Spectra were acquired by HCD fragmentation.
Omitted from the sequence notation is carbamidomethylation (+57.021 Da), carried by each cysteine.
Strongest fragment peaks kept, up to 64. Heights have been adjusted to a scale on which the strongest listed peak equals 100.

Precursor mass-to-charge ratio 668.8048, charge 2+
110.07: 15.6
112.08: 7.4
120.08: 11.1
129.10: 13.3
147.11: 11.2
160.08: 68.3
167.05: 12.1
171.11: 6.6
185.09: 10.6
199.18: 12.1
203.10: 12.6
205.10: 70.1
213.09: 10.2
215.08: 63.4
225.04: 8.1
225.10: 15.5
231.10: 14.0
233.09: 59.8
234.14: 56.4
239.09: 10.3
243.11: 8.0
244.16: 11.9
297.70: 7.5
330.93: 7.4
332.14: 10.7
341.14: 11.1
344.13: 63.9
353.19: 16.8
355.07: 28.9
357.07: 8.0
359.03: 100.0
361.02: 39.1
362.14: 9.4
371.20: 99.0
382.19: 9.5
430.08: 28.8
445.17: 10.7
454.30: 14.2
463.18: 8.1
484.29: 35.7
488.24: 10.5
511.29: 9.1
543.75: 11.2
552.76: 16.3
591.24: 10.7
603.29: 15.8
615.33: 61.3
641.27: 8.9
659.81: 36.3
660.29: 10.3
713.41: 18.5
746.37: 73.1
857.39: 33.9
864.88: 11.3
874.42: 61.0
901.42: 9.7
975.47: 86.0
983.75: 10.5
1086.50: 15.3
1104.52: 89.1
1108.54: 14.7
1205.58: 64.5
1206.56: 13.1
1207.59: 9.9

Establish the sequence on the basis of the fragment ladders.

With m/z 668.8048 and charge 2+, the precursor has a neutral mass of 1335.595 Da.

y-ion series, C-terminus onward, starting at 19.018 (water plus a proton):
y1 147.11: +128.09 = K
y2 234.14: +87.03 = S
y3 371.20: +137.06 = H
y4 484.29: +113.09 = L/I
y5 615.33: +131.04 = M
y6 746.37: +131.04 = M
y7 874.42: +128.05 = Q
y8 975.47: +101.05 = T
y9 1104.52: +129.05 = E
y10 1205.58: +101.06 = T
Subtracting the last y ion from MH+: 131.02 = M

The b ladder begins at 1.007 (a proton) and is read from the N-terminus:
b2 233.09: +232.08 = perhaps M + T (order unknown)
b3 362.14: +129.05 = E
b4 463.18: +101.04 = T
b5 591.24: +128.06 = Q

The assignment is MTETQMMIHSK, and calculation gives its mass as 1335.599 Da. Caveat: nothing in these steps tells L from I.

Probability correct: 0.99
Assignments:
110.07,imm. H
129.10,y1-H2O
147.11,y1
203.10,internal-TE-CO
205.10,a2
213.09,internal-TE-H2O
215.08,b2-H2O
225.10,internal-HS
231.10,internal-TE
233.09,b2
234.14,y2
332.14,internal-TET
344.13,b3-H2O
353.19,y3-H2O
362.14,b3
371.20,y3
382.19,internal-MIH
445.17,b4-H2O
463.18,b4
484.29,y4
488.24,y8++
543.75,y9-H2O++
552.76,y9++
591.24,b5
603.29,y10++
615.33,y5
659.81,prec-H2O++
660.29,prec-NH3++
746.37,y6
857.39,y7-NH3
874.42,y7
975.47,y8
1086.50,y9-H2O
1104.52,y9
1205.58,y10